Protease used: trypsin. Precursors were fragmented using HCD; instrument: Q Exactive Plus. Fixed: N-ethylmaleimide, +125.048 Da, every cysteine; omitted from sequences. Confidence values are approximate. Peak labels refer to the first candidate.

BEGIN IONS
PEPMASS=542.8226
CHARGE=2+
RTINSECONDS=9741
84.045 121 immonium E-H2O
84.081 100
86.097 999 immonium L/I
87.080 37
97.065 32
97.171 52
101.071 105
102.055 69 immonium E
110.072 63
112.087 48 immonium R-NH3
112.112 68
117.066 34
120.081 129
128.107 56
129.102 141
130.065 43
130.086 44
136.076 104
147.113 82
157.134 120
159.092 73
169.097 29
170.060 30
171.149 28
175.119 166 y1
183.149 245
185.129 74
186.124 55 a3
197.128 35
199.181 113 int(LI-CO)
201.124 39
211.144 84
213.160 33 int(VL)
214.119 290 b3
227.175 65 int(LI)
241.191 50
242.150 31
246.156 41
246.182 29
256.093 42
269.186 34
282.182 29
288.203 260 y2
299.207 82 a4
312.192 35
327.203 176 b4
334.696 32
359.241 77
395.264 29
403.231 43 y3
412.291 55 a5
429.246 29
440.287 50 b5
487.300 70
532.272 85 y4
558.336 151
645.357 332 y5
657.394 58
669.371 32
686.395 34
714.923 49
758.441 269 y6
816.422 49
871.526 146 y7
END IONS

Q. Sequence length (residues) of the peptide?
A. 10 residues.

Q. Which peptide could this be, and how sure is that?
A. GGVLILEDIR
Reliability: very strong
Other contenders: n/a

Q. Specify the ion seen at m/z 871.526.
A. mz=871.526; ion=y7; description=the last 7 residues (LILEDIR), charge 1+

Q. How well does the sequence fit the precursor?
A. Error in ppm: +1.7 (calculated m/z 542.8217).